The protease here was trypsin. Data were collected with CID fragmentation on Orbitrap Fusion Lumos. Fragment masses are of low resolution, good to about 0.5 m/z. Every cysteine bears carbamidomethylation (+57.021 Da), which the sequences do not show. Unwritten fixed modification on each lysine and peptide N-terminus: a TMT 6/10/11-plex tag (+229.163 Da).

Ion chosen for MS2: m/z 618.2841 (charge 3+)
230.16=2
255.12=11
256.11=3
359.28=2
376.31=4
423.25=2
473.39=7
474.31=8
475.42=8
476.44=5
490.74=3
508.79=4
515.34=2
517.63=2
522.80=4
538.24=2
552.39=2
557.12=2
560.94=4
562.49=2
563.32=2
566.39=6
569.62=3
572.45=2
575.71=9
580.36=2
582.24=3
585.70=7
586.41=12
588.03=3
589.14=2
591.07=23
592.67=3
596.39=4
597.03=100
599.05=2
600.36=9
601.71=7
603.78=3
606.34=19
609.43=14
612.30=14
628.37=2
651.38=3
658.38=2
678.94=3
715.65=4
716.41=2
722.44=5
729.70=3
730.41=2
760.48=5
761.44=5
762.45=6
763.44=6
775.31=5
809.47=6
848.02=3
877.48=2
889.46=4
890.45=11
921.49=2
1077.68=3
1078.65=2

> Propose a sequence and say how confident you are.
{"CPLCM(ox)HSALDM(ox)TR": "99%"}

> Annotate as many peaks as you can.
612.30 precursor-H2O^3, 890.45 b5-NH3, 600.36 b3, 566.39 b7^2, 809.47 y7, 760.48 b4, 722.44 y6, 889.46 b5-H2O, 522.80 b6^2, 651.38 y5, 423.25 y3, 658.38 b9^2, 572.45 a3, 538.24 y4

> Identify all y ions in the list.
y3, y4, y5, y6 and y7.